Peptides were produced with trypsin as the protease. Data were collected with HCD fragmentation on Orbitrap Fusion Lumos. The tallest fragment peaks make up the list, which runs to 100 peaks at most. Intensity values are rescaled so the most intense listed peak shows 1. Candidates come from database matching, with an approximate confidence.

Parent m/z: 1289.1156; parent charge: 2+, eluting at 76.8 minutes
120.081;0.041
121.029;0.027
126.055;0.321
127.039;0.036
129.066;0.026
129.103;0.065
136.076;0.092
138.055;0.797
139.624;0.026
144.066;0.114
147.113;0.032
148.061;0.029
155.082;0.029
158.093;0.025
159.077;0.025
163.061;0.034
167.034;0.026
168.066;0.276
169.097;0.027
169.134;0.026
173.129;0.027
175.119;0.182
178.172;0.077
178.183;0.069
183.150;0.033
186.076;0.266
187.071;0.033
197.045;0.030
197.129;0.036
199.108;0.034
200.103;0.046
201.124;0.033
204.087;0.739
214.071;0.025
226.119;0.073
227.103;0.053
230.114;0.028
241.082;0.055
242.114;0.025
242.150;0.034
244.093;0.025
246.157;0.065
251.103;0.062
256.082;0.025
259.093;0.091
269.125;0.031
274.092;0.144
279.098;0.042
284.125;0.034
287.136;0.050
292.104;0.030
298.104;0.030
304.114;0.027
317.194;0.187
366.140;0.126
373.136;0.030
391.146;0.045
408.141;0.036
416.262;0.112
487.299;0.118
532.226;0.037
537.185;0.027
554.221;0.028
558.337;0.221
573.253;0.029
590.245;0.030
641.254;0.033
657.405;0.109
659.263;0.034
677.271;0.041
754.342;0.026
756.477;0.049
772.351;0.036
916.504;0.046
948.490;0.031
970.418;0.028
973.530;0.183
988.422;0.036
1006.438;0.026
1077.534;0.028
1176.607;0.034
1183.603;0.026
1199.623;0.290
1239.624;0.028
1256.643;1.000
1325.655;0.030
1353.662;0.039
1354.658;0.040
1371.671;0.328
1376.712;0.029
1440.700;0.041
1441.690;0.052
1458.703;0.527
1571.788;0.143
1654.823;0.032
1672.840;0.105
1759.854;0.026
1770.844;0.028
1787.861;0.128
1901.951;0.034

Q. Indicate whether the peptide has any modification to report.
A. Yes, it has deamidation on N14 and carbamidomethylation on C19.

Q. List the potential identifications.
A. GAASSTDSLDTLSN[+0.9840]GPEGC[+57.0215]VVAAVAAR
Confidence: 0.99

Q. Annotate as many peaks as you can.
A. 129.066 -> b2, 155.082 -> GP internal, 158.093 -> y1-NH3, 159.077 -> AS internal, 173.129 -> SL-CO internal, 175.119 -> y1, 187.071 -> EG internal, 199.108 -> PE-CO internal, 200.103 -> b3, 201.124 -> SL internal, 227.103 -> PE internal, 230.114 -> AAS internal, 242.150 -> VAA internal, 246.157 -> y2, 269.125 -> b4-H2O, 284.125 -> GPE internal, 287.136 -> b4, 304.114 -> STD internal, 317.194 -> y3, 391.146 -> SSTD internal, 416.262 -> y4, 487.299 -> y5, 558.337 -> y6, 590.245 -> b7, 657.405 -> y7, 659.263 -> b8-H2O, 677.271 -> b8, 756.477 -> y8, 772.351 -> b9-H2O, 916.504 -> y9, 973.530 -> y10, 988.422 -> b11-H2O, 1006.438 -> b11, 1199.623 -> y12, 1239.624 -> y13-NH3, 1256.643 -> y13, 1353.662 -> y14-H2O, 1354.658 -> y14-H2O iso1, 1371.671 -> y14, 1440.700 -> y15-H2O, 1458.703 -> y15, 1571.788 -> y16, 1654.823 -> y17-H2O, 1672.840 -> y17, 1770.844 -> y18-NH3, 1787.861 -> y18

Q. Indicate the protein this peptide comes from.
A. Neurofilament heavy polypeptide (Nefh, P19246, Mus musculus), residues 67 to 93.

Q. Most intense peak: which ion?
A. The peak at m/z 1256.643 comes from y13, that is, the last 13 residues (GPEGCVVAAVAAR), charge 1+.

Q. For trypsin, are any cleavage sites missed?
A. No, none.

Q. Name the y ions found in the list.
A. y1, y2, y3, y4, y5, y6, y7, y8, y9, y10, y12, y13, y14, y15, y16, y17 and y18.